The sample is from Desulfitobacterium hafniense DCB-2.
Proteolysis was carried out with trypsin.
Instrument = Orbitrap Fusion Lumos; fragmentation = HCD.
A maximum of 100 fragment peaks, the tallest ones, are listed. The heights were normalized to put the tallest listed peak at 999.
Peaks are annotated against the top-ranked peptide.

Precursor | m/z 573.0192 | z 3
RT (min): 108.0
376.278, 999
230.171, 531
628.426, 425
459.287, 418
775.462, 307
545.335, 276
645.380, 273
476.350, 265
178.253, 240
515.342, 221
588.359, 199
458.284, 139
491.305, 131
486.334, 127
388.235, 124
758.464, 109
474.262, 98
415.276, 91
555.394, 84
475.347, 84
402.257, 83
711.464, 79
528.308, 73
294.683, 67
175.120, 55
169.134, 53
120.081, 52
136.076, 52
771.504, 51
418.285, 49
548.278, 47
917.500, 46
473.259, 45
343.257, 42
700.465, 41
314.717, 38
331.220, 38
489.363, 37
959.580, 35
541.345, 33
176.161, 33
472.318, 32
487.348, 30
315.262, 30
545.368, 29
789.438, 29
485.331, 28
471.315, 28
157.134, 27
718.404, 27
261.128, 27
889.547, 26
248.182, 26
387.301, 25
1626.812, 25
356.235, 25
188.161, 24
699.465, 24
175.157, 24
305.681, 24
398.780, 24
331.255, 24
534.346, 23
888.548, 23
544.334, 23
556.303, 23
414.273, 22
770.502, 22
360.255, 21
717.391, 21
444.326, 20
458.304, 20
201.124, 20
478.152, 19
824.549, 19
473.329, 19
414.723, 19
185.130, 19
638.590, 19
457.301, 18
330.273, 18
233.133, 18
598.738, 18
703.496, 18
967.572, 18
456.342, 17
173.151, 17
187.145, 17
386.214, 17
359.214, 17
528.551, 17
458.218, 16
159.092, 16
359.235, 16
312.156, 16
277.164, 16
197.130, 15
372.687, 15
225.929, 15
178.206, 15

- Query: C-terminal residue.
  K, lysine.

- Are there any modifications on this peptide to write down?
  Yes. Present: a TMT 6/10/11-plex tag on the N-terminus, oxidation on M5 and a TMT 6/10/11-plex tag on K12.

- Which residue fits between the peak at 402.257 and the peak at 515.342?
  The gap is 113.085, which matches leucine or isoleucine (L/I), residue mass 113.084.

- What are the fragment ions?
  {"376.278": "y(1) +K(+229.16)", "491.305": "y(2) +D", "588.359": "y(3) +P", "294.683": "y(3)^2+", "645.380": "y(4) +G", "758.464": "y(5) +L", "331.220": "b(1) +(+229.16)-T", "402.257": "b(2) +A", "515.342": "b(3) +I", "628.426": "b(4) +L", "775.462": "b(5) +M(+15.99)", "888.548": "b(6) +I", "959.580": "b(7) +A", "711.464": "b(5)-CH4SO", "824.549": "b(6)-CH4SO", "487.348": "a(3)", "230.171": "tag ion", "889.547": "b(6) isotope"}

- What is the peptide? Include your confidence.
    (+229.16)-TAILM(+15.99)IALGPDK(+229.16) 0.99

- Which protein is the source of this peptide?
  Flagellar motor switch protein FliG (Dhaf_4149, B8FTR5), residues 11 to 22.